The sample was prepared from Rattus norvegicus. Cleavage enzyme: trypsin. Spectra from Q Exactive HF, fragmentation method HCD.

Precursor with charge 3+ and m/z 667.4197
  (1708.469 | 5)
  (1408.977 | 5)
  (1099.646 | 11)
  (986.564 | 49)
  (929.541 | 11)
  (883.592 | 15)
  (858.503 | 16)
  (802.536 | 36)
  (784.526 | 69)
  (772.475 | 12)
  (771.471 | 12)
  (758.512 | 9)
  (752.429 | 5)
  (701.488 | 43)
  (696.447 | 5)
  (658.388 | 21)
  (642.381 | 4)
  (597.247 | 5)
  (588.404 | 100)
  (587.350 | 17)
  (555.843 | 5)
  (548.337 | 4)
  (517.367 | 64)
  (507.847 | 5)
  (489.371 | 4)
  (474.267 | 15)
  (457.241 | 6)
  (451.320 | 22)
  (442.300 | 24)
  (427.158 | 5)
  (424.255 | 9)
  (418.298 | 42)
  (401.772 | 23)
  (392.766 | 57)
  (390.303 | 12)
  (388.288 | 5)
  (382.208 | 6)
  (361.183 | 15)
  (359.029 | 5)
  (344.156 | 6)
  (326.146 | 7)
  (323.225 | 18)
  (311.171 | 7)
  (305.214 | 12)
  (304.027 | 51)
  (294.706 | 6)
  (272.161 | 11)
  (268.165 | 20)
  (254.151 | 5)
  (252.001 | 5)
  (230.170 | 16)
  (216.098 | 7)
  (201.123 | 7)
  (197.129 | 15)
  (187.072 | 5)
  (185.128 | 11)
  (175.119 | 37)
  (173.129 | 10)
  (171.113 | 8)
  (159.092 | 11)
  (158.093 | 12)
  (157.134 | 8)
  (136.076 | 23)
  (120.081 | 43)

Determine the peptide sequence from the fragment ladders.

The neutral mass calculated from the precursor m/z 667.4197 and charge 3+ is 1999.237 Da.

y ladder, starting at 19.018 for water plus a proton, read from the C-terminus:
y1 175.119: +156.101 = R
y? 361.183: +186.064 = a gap that could be W, or A + D, or E + G
y? 474.267: +113.084 = L/I
y? 587.350: +113.083 = L/I
y? 658.388: +71.038 = A
y? 771.471: +113.083 = L/I
y? 858.503: +87.032 = S
y? 929.541: +71.038 = A
y? 986.564: +57.023 = G
y? 1099.646: +113.082 = L/I
The gap from the last y ion to the whole peptide (MH+) is 900.60, which corresponds to residues left unassigned

The b series goes from the N-terminus, and its starting value is a proton (1.007):
b1 418.298: +417.291 = L/I with the terminal +304.21
b2 517.367: +99.069 = V
b3 588.404: +71.037 = A
b4 701.488: +113.084 = L/I
b5 802.536: +101.048 = T

Between the cleavages of b 802.536 and y 1099.646, by the precursor mass: 99.07 = V

Together the steps give (tmtpro)-LVALTVLGASLALL<gap 186.064>R, with each open stretch written as its mass. Leu and Ile weigh the same, so both are written L.

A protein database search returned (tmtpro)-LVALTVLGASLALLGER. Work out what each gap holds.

Gap 186.064 -> GE (186.064)
Whole peptide: calculated 1999.237 Da, measured 1999.237.

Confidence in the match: near certain, 99%
Ions assigned: 157.134: internal AL-28, 158.093: y1-17, 171.113: internal VA, 173.129: internal TV-28, 175.119: y1, 185.128: internal AL, 187.072: internal GE, 201.123: internal TV, 216.098: internal GAS, 254.151: internal ASL-18, 272.161: internal ASL, 305.214: cleaved tag, 344.156: y3-17, 361.183: y3, 390.303: a1, 418.298: b1, 457.241: y4-17, 474.267: y4, 489.371: a2, 517.367: b2, 587.350: y5, 588.404: b3, 658.388: y6, 701.488: b4, 771.471: y7, 784.526: b5-18, 802.536: b5, 858.503: y8, 883.592: b6-18, 929.541: y9, 986.564: y10, 1099.646: y11